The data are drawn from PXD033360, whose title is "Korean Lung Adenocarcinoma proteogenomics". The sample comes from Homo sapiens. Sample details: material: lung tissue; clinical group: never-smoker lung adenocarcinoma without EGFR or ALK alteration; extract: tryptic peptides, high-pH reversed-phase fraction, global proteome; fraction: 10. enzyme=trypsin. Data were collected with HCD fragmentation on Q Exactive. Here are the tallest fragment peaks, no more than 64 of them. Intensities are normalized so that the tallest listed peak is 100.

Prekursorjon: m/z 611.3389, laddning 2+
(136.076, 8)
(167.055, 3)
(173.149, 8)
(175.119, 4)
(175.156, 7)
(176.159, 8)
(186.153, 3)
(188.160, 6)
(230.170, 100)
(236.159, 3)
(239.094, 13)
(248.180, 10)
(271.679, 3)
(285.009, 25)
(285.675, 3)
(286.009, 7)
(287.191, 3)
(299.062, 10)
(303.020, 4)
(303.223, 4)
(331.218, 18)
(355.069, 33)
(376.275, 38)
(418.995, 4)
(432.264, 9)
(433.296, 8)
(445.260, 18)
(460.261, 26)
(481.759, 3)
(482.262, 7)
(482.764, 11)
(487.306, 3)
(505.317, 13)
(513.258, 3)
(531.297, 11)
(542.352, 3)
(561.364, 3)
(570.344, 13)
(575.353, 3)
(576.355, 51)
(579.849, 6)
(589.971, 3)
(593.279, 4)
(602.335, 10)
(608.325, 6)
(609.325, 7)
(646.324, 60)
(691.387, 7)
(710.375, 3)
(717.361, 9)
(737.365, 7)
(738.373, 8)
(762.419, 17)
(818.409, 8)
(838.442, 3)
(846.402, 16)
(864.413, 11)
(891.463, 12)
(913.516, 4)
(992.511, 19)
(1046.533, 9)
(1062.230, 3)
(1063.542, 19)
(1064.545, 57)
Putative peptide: [TMT6plex]-TEADAEK[TMT6plex]
Posterior probability: 99%
PTMs: a TMT 6/10/11-plex tag on the N-terminus and a TMT 6/10/11-plex tag on K7
Elemental formula: C46[13C]8H90N10[15N]2O19
Calculated monoisotopic mass: 1220.6654 Da
Error: -1.8 ppm
Intensity explained: 51%
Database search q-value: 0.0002
Neutral mass: 1220.663 Da
Fragment matches: tag ion at 230.17; b4 at 646.32; y3 at 576.36; y1 at 376.28; b2 at 460.26; b1 at 331.22; y5 at 762.42; b6 at 846.40; y2 at 505.32; y6 at 891.46; b3 at 531.30; precursor-H2O++ at 602.34; b5 at 717.36; a2 at 432.26; a6 at 818.41; y4 at 691.39; a1 at 303.22; y2-H2O at 487.31